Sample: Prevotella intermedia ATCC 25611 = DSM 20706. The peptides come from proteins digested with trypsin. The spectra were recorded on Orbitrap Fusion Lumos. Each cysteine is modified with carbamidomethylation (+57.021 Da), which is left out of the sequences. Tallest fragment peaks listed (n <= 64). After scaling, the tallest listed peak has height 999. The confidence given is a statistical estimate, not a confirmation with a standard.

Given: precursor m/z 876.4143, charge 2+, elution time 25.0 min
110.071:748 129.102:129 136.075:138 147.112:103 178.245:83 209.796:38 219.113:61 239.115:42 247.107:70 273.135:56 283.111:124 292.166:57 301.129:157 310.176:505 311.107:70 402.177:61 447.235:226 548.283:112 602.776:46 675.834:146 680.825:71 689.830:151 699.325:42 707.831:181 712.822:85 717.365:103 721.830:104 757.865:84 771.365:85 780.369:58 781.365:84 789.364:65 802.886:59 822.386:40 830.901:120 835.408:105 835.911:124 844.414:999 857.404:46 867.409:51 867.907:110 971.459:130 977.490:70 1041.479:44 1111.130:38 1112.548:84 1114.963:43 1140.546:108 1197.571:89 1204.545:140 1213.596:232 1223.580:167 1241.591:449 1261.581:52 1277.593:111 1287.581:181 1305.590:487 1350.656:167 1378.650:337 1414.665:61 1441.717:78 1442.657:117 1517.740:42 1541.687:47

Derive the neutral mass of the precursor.
Mass (neutral) 1750.814 Da, computed as (m/z − 1.00728) × 2.

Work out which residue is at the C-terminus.
That is lysine (K).

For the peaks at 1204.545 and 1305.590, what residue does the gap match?
Delta = 101.045; match: threonine (T) (residue mass 101.048).

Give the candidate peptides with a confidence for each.
1) M[Oxidation]YSNLRPYYTHYK, confident, 99%

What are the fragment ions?
  844.414 prec-CH4SO++
  110.071 imm. H
  310.176 y2
  1305.590 b10
  1241.591 b10-CH4SO
  1378.650 b11-CH4SO
  447.235 y3
  1287.581 b10-H2O
  301.129 internal HY
  1204.545 b9
  136.075 imm. Y
  971.459 y7
  129.102 y1-H2O
  283.111 a2
  1442.657 b11
  548.283 y4
  1277.593 a10
  867.907 prec-NH3++
  1140.546 b9-CH4SO
  721.830 b11++
  717.365 b6-CH4SO
  147.112 y1
  712.822 b11-H2O++
  781.365 b6
  1441.717 y11
  247.107 b2-CH4SO
  977.490 b8-CH4SO
  311.107 b2
  402.177 internal YTH
  1414.665 a11
  802.886 y12++
  292.166 y2-H2O
  273.135 internal HY-CO
  867.409 prec-H2O++
  602.776 b9++
  1041.479 b8
  239.115 internal TH

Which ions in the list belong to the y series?
y1, y2, y3, y4, y7, y11 and y12.

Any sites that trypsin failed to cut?
There are none.

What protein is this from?
Multidrug-efflux transporter (CTM59_00785, A0A2M8TLB7), residues 1 to 13 (not unique: other genes encoding it, 13).

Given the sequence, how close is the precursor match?
Theoretical m/z = 876.4141, thus error = +0.2 ppm.